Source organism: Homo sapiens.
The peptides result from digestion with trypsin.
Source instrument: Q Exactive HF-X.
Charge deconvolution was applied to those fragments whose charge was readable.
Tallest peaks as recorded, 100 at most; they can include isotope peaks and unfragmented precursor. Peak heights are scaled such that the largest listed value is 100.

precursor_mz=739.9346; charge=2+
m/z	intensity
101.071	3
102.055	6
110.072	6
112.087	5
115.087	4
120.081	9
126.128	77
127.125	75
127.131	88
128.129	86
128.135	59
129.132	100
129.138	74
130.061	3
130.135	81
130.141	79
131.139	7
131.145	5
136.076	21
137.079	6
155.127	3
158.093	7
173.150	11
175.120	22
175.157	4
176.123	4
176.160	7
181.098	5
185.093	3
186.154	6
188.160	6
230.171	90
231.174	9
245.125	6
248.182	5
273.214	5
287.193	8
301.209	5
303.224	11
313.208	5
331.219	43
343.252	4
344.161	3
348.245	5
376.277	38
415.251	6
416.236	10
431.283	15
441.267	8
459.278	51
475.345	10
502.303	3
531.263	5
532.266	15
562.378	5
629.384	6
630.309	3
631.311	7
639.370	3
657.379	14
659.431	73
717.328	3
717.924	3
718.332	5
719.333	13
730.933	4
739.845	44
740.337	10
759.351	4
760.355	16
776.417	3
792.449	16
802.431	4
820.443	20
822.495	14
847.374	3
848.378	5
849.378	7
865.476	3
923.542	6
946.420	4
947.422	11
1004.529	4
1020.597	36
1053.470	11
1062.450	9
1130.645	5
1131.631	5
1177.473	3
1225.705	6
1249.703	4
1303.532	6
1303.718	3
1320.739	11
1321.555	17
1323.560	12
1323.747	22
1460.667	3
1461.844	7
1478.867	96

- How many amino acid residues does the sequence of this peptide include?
  9 residues long.

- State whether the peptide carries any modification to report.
  Yes. The peptide carries the following: a TMT 6/10/11-plex tag on the N-terminus and a TMT 6/10/11-plex tag on K9.

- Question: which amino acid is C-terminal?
  The residue is lysine (K).

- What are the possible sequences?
  (tmt)-TQPTYPSVK(tmt)
P(correct): 99%

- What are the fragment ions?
  Imm-Q (101.071) | tag reporter (126.128) | tag reporter (127.125) | tag reporter (127.131) | tag reporter (128.129) | tag reporter (128.135) | tag reporter (129.132) | tag reporter (129.138) | tag reporter (130.135) | tag reporter (130.141) | tag reporter (131.139) | tag reporter (131.145) | Imm-Y (136.076) | Imm-Y M+1 (137.079) | intact tag (230.171) | intact tag M+1 (231.174) | a1 (303.224) | b1 (331.219) | y1 (376.277) | a2 (431.283) | b2-H2O (441.267) | b2 (459.278) | y2 (475.345) | y3 (562.378) | a4 (629.384) | b4-H2O (639.370) | b4 (657.379) | y4 (659.431) | parent-H2O 2+ (730.933) | a5 (792.449) | b5-H2O (802.431) | b5 (820.443) | y5 (822.495) | y6 (923.542) | b7 (1004.529) | y7 (1020.597) | y8-H2O (1130.645) | y8-NH3 (1131.631) | parent (1478.867)